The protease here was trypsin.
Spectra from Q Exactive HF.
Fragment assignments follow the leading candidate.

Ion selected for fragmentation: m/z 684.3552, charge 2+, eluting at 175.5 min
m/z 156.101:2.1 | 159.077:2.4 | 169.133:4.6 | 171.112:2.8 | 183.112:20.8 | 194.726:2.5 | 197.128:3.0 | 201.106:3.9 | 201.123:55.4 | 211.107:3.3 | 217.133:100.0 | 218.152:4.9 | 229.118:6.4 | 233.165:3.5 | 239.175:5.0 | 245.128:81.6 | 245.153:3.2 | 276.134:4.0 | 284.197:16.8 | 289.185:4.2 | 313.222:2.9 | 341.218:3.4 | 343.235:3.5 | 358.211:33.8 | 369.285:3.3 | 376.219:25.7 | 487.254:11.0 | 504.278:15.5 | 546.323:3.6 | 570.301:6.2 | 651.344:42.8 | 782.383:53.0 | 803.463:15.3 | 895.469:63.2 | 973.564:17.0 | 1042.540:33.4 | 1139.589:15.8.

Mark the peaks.
| m/z | ion |
|---|---|
| 218.152 | y2 +AK |
| 289.185 | y3 +A |
| 376.219 | y4 +S |
| 504.278 | y5 +Q |
| 651.344 | y6 +F |
| 782.383 | y7 +M |
| 895.469 | y8 +L |
| 1042.540 | y9 +F |
| 1139.589 | y10 +P |
| 570.301 | y10^2+ |
| 229.118 | b2 +EV |
| 358.211 | y4-18 |
| 487.254 | y5-17 |
| 211.107 | b2-18 |
| 201.123 | a2 |
| 159.077 | internal SA |
| 169.133 | internal VP-28 |
| 197.128 | internal VP |
| 217.133 | internal PF-28 |
| 245.128 | internal PF |
| 276.134 | internal FQ |

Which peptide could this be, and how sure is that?
EVPFLMFQSAAK
Est. probability: 99%